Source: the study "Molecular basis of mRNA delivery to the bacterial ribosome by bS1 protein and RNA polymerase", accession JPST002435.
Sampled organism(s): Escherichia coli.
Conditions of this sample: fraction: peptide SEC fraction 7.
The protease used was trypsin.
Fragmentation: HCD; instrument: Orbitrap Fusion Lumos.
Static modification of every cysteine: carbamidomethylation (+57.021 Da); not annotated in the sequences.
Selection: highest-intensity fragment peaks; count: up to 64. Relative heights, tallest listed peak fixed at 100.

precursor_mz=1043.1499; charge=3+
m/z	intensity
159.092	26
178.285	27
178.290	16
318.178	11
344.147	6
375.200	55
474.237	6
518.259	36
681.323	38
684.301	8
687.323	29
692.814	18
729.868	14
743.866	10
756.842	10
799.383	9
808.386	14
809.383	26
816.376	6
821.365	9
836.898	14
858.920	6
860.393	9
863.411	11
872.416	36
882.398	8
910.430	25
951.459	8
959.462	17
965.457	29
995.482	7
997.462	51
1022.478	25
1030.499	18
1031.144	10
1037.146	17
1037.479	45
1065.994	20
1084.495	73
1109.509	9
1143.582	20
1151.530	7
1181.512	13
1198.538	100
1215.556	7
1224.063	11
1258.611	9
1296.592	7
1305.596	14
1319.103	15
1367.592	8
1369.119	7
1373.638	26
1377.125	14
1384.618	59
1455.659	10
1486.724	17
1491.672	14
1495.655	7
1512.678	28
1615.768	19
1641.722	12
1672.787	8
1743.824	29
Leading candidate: FGSSISGSHVAIDDIEGAWNSSTQYE(+14.02)GGNK
Probability correct: 90%
PTMs: methylation on E26; Formula: C134H199N37O50; Mass error: +3.6 ppm; Matched intensity: 89%; Bonds covered: 19 of 29; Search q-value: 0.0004; From protein: Glutamine synthetase (glnA, P0A9C7); Protein positions: 141-170; Observed mass: 3126.428 Da
What each peak is:
* 318.178 = y3
* 375.200 = y4
* 518.259 = y5
* 681.323 = y6
* 809.383 = y7
* 910.430 = y8
* 997.462 = y9
* 1084.495 = y10
* 1198.538 = y11
* 1384.618 = y12
* 692.814 = y12^2
* 1455.659 = y13
* 1512.678 = y14
* 756.842 = y14^2
* 1641.722 = y15
* 821.365 = y15^2
* 860.393 = b9
* 959.462 = b10
* 1030.499 = b11
* 1143.582 = b12
* 1258.611 = b13
* 1373.638 = b14
* 687.323 = b14^2
* 1486.724 = b15
* 743.866 = b15^2
* 1615.768 = b16
* 808.386 = b16^2
* 1672.787 = b17
* 836.898 = b17^2
* 1743.824 = b18
* 872.416 = b18^2
* 965.457 = b19^2
* 1022.478 = b20^2
* 1065.994 = b21^2
* 1109.509 = b22^2
* 1224.063 = b24^2
* 1305.596 = b25^2
* 1377.125 = b26^2
* 1181.512 = y11-NH3
* 1367.592 = y12-NH3
* 684.301 = y12-NH3^2
* 1495.655 = y14-NH3
* 474.237 = b5-H2O
* 799.383 = b16-H2O^2
* 863.411 = b18-H2O^2
* 1151.530 = b23-NH3^2
* 1215.556 = b24-NH3^2
* 1296.592 = b25-H2O^2
* 1037.146 = parent-H2O^3
* 1037.479 = parent-NH3^3
* 344.147 = internal-IDD
* 159.092 = immonium W